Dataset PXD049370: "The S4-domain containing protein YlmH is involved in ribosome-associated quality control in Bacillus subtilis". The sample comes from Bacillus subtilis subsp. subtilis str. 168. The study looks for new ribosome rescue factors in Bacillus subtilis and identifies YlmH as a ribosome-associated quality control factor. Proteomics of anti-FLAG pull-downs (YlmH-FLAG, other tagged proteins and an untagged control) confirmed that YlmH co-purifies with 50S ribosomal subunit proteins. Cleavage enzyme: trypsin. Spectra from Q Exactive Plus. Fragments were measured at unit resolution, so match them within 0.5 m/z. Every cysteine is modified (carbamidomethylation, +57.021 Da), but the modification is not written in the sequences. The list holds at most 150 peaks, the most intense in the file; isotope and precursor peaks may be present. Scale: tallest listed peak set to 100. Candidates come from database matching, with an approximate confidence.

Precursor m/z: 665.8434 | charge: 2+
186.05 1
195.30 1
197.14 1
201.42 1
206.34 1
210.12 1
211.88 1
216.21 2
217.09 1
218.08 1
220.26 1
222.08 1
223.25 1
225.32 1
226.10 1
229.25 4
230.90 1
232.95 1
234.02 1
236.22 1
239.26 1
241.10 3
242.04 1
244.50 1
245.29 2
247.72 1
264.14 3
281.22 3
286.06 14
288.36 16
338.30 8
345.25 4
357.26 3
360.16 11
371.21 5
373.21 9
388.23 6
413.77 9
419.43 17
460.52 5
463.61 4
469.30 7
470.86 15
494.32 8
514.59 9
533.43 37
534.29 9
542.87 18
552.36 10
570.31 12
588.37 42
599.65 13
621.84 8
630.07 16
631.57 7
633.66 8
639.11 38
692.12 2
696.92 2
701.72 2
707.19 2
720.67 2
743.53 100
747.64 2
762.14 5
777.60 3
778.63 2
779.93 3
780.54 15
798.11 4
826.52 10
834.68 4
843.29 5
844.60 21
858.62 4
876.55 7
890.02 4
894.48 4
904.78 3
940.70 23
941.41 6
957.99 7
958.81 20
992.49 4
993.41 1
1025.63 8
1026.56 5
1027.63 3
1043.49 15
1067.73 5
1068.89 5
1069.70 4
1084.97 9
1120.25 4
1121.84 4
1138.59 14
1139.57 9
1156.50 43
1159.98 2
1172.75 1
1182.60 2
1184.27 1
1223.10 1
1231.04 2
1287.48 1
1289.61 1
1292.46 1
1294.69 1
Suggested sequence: [Formyl]-SLGSNTPINMIR
Confidence: fairly confident
Mods: formylation on the N-terminus
Monoisotopic mass: 1329.6711 Da
Intensity explained: 63%
Cleavages seen: 9 of 11
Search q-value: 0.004
Protein: Small ribosomal subunit protein uS5 (rpsE, P21467)
Protein positions: 127-138
Residues whose order the peaks leave open: S1-L2, P7-I8
Labelled peaks: {"229.25": "b2+", "286.06": "b3+", "288.36": "y2+", "345.25": "a4+", "373.21": "b4+", "419.43": "y3+", "469.30": "b5-H2O+", "470.86": "y8-H2O++", "514.59": "y9-H2O++", "533.43": "y4+", "534.29": "y4+ M+1", "542.87": "y10-H2O++", "570.31": "b6-H2O+", "588.37": "b6+", "599.65": "y11-H2O++", "743.53": "y6+", "780.54": "b8-H2O+", "826.52": "y7-H2O+", "844.60": "y7+", "894.48": "b9-H2O+", "940.70": "y8-H2O+", "958.81": "y8+", "1025.63": "b10-H2O+", "1043.49": "b10+", "1138.59": "b11-H2O+", "1139.57": "b11-H2O+ M+1", "1156.50": "b11+"}